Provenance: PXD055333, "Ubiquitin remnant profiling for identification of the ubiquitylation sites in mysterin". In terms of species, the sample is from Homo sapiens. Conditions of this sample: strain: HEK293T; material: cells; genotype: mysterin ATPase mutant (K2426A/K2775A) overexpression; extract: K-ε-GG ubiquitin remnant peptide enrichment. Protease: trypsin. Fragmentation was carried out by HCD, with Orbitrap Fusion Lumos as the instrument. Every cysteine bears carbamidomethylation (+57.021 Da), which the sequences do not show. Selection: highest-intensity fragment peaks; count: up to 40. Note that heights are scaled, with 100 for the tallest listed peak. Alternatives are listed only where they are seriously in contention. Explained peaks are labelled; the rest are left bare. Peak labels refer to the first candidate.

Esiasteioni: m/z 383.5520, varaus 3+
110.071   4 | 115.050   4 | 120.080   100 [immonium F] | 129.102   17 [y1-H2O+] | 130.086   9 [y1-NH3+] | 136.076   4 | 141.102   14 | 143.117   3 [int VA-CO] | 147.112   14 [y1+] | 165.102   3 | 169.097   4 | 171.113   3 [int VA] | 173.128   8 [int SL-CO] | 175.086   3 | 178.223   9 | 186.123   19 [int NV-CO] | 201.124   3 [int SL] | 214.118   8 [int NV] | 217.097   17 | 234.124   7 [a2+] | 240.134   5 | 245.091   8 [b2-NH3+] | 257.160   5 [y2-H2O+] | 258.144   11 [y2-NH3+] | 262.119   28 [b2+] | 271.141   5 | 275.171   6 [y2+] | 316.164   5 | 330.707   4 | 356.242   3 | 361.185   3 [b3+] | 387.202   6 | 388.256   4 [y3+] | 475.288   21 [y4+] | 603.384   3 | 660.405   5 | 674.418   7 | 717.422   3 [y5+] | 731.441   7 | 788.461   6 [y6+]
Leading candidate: FNVAK[GG]SLQK
Posterior probability: 0.99
Formula: C51H85N15O15 | Monoisotopic mass: 1147.6350 Da | Precursor error: -0.7 ppm | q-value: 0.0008 | Measured neutral mass: 1147.634 Da | Residues whose order the peaks leave open: F1-N2